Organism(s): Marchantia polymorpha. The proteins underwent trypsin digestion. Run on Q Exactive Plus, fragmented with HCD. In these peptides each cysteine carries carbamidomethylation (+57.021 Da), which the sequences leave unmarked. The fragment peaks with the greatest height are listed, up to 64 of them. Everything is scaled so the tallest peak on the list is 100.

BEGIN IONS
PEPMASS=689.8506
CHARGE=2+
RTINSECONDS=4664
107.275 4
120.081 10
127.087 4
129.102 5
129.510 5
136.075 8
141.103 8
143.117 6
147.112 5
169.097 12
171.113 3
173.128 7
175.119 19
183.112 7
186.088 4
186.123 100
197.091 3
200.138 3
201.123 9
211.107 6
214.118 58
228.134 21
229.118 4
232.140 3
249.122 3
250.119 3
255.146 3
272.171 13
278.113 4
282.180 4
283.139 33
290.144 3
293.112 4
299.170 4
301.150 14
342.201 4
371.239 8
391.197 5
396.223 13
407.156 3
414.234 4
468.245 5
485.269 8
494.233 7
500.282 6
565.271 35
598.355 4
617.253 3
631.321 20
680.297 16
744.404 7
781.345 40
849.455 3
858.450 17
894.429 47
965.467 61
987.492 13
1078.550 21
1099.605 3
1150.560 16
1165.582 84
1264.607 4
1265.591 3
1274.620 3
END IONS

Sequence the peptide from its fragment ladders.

At charge 2+, a precursor m/z of 689.8506 gives a neutral mass of 1377.687 Da.

y series, read from the C-terminus, beginning at water plus a proton (19.018):
y1 175.119: +156.101 = R
y2 290.144: +115.025 = D
y4 494.233: +204.089 = a gap that may be F + G (this step gives no order)
y5 565.271: +71.038 = A
y6 680.297: +115.026 = D
y7 781.345: +101.048 = T
y8 894.429: +113.084 = L/I
y9 965.467: +71.038 = A
y10 1078.550: +113.083 = L/I
y11 1165.582: +87.032 = S
Gap from the last y ion to MH+: 213.11 = a gap that may be G + R, or N + V (this step gives no order)

The b ions, taken from the N-terminus, build up from a proton (1.007):
b2 214.118: +213.111 = a gap that may be G + R, or N + V (this step gives no order)
b3 301.150: +87.032 = S
b4 414.234: +113.084 = L/I
b5 485.269: +71.035 = A
b6 598.355: +113.086 = L/I

Reading, N- to C-terminus: <213.111>SLALTDA<204.089>DR (unresolved stretches are given as masses). I and L are not distinguished.

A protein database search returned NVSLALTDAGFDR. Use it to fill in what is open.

213.111 = NV (calculated 213.111)
204.089 = GF (calculated 204.090)
Its calculated mass is 1377.689 Da, and the precursor gives 1377.687.

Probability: 0.99
Fragment matches:
| m/z | ion |
|---|---|
| 120.081 | immonium F |
| 173.128 | SL-CO internal |
| 175.119 | y1 |
| 183.112 | SL-H2O internal |
| 186.123 | a2 |
| 197.091 | b2-NH3 |
| 201.123 | SL internal |
| 214.118 | b2 |
| 283.139 | b3-H2O |
| 290.144 | y2 |
| 301.150 | b3 |
| 396.223 | b4-H2O |
| 414.234 | b4 |
| 468.245 | b5-NH3 |
| 485.269 | b5 |
| 494.233 | y4 |
| 565.271 | y5 |
| 598.355 | b6 |
| 680.297 | y6 |
| 781.345 | y7 |
| 894.429 | y8 |
| 965.467 | y9 |
| 1078.550 | y10 |
| 1165.582 | y11 |